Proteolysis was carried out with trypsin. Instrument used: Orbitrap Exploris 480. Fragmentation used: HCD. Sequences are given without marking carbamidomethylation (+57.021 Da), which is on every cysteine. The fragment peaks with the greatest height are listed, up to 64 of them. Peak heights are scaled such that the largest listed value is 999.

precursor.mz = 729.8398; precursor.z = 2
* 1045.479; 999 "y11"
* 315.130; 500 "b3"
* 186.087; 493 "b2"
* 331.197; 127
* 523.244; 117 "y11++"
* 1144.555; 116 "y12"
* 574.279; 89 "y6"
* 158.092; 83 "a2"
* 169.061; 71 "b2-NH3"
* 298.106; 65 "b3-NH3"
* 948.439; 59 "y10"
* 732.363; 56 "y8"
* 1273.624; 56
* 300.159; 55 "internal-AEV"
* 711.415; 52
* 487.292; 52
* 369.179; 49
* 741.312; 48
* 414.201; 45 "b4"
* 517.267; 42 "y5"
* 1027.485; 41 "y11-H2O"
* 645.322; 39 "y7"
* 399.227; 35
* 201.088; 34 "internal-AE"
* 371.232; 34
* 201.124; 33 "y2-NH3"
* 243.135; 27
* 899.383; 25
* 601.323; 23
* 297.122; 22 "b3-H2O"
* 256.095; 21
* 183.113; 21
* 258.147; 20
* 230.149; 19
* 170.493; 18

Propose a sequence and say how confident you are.
NAEVPSESAGPDSAK
Certainty: 99%
Other candidates: none close

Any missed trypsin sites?
It has none.